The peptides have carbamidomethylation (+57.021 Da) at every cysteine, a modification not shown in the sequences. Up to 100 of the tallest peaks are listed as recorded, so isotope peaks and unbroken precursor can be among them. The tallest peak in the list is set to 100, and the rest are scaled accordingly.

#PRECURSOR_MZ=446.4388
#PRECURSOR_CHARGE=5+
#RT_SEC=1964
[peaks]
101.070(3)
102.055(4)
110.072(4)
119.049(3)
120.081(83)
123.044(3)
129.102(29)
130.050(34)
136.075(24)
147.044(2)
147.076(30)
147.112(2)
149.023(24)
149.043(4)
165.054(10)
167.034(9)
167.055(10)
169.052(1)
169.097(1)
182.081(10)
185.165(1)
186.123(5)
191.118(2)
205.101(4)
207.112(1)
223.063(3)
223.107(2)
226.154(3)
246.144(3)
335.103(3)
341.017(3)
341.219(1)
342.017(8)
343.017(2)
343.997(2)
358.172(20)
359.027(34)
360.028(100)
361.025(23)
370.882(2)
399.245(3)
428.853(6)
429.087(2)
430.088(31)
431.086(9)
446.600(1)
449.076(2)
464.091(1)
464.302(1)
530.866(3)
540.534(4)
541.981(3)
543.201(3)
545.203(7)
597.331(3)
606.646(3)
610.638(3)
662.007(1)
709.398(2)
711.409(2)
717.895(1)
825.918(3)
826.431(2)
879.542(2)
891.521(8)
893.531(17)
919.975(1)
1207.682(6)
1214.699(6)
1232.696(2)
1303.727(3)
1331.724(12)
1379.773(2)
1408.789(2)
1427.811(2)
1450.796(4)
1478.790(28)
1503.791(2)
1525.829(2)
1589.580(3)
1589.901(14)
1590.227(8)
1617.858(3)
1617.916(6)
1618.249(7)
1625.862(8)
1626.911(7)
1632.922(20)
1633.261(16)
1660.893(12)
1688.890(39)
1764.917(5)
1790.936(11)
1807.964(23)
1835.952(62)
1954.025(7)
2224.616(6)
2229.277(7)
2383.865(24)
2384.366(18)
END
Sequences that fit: {"GKGDPKKPRGKMSSYAFFVQ": 0.90}
PTMs: none
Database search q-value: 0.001
Source protein: High mobility group protein B1 (Hmgb1, P63158)
Location: 2-21
Observed mass: 2227.158 Da
Fragment assignments: 120.08 [imm(F)], 1835.95 [b17], 1688.89 [b16], 130.05 [y1-NH3], 147.08 [y1], 136.08 [imm(Y)], 1807.96 [a17], 358.17 [b4], 1660.89 [a16], 186.12 [b2], 101.07 [imm(Q)], 246.14 [y2], 1617.86 [b15], 711.41 [b7], 169.10 [b2-NH3]

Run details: Sample species: Mus musculus. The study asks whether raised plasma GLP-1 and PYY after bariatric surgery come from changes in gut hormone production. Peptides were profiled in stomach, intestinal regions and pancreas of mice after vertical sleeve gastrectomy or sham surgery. The sample: extract: 80% acetonitrile supernatant, HLB solid phase extraction, reduced and alkylated peptides. Peptides analyzed as is, no protease digest. Measured on Q Exactive.